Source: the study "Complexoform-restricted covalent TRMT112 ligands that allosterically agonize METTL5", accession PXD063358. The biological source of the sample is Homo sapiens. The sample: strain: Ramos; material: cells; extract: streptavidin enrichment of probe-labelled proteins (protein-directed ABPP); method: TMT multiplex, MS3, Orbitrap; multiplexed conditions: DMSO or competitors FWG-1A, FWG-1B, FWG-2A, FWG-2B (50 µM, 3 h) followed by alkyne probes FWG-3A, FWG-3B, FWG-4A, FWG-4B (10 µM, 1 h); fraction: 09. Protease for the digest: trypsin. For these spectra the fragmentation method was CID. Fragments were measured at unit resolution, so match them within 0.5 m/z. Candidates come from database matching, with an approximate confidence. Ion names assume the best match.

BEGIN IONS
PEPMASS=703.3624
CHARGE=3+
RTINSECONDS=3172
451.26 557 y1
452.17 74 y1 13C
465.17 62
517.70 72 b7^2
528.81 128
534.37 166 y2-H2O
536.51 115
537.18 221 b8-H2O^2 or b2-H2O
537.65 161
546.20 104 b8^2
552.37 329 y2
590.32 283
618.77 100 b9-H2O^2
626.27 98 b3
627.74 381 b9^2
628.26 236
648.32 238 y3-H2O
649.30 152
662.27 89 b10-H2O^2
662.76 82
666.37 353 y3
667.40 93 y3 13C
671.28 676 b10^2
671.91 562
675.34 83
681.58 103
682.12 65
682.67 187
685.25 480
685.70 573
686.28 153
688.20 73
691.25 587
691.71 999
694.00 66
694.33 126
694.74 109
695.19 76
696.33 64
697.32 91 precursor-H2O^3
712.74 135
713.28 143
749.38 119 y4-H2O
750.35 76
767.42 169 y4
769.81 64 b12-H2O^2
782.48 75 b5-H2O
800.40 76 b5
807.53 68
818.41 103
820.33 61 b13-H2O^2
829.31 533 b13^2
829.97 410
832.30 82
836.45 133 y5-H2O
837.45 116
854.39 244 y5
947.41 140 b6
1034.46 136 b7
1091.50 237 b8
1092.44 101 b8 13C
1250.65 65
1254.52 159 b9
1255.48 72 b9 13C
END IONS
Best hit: (tmtpro)-SYASSFSGYSTNTK(tmtpro), 99%
Formula: C81[13C]14H144N18[15N]4O31
Calculated monoisotopic mass: 2107.0719 Da
Error: -3.1 ppm
Explained intensity: 47%
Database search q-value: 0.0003
Protein match: Protein WWC3 (WWC3, Q9ULE0)
Residues: 194-207
Observed mass: 2107.065 Da
Order taken from the database: S1-A3